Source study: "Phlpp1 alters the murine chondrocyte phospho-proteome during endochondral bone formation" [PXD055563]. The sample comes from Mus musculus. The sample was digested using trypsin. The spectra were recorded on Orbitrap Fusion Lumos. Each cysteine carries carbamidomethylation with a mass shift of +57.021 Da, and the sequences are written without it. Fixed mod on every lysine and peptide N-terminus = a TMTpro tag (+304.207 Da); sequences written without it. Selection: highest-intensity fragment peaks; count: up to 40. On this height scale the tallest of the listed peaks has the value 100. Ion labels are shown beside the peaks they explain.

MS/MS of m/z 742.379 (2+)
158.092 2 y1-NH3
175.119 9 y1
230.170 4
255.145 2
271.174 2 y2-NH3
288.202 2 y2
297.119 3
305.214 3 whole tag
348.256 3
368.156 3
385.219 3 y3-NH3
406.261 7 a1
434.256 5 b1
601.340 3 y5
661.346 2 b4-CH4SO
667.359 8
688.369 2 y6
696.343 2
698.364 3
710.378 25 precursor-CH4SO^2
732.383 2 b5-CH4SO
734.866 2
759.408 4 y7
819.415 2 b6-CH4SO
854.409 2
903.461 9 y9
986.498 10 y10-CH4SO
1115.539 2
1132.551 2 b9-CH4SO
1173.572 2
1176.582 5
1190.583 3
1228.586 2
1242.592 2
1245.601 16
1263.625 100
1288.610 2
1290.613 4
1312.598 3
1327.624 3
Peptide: EM[+15.9949]GSASQANIR [secure, 99%]
Elemental formula: C53[13C]7H103N17[15N]2O22S; Calculated monoisotopic mass: 1482.7421 Da; Share of listed intensity explained: 35%; Backbone bonds with an ion: 7 of 10; From protein: HEAT repeat-containing protein 1 (Heatr1, G3X9B1); Residues: 1794-1804; Residues whose order the peaks leave open: G3-S4, Q7-N9